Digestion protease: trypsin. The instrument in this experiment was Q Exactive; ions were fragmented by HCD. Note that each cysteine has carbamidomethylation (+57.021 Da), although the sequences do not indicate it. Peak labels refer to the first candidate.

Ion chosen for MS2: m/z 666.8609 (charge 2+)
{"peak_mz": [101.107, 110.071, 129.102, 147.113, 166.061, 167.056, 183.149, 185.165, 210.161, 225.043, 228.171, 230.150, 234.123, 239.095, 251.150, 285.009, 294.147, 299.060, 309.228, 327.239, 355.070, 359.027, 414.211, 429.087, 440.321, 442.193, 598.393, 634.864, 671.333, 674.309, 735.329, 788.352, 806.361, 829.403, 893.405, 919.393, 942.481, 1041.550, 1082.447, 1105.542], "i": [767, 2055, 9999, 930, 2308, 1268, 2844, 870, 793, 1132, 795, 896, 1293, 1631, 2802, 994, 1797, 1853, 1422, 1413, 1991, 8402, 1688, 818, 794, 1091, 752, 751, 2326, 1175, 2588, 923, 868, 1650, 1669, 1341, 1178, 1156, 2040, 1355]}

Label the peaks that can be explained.
147.113 -> y1, 294.147 -> y2, 735.329 -> y7, 806.361 -> y8, 893.405 -> y9, 1105.542 -> y11, 228.171 -> b2, 327.239 -> b3, 440.321 -> b4, 598.393 -> b6, 129.102 -> y1-H2O, 230.150 -> y2-CH4SO, 671.333 -> y7-CH4SO, 788.352 -> y8-H2O, 829.403 -> y9-CH4SO, 942.481 -> y10-CH4SO, 1041.550 -> y11-CH4SO, 210.161 -> b2-H2O, 309.228 -> b3-H2O, 101.107 -> a1, 634.864 -> p-CH4SO^2, 442.193 -> PATGD internal

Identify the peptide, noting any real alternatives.
KVVISAPATGDM(ox)K
Estimated confidence: firm, 99%
Not ruled out: nothing close